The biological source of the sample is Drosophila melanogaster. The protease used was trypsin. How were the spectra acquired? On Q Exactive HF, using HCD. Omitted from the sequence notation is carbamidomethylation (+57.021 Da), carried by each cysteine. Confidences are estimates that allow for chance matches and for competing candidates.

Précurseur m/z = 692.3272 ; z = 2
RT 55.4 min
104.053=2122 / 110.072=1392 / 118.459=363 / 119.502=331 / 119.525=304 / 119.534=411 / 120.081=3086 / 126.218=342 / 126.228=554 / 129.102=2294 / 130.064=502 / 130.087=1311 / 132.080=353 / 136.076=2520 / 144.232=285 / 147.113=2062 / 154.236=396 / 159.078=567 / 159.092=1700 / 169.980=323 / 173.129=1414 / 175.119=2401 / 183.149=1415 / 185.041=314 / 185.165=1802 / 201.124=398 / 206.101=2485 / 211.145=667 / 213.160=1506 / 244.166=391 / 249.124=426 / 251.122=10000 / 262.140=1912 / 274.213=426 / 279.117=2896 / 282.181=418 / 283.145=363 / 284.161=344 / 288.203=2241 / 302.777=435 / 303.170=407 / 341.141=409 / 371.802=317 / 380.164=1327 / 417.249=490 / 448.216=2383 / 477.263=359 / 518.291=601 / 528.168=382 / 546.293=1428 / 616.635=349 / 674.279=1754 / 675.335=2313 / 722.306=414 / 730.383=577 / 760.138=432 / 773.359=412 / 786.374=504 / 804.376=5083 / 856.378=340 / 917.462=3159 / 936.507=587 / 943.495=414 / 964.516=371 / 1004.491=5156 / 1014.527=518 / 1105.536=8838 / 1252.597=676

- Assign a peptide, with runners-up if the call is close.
  * MFTSLEEEELR 0.99

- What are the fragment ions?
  {"175.119": "y1+", "288.203": "y2+", "417.249": "y3+", "546.293": "y4+", "675.335": "y5+", "804.376": "y6+", "917.462": "y7+", "1004.491": "y8+", "1105.536": "y9+", "1252.597": "y10+", "279.117": "b2+", "380.164": "b3+", "786.374": "y6-H2O+", "251.122": "a2+", "173.129": "int SL-CO", "201.124": "int SL", "249.124": "int FT", "104.053": "Imm-M", "120.081": "Imm-F"}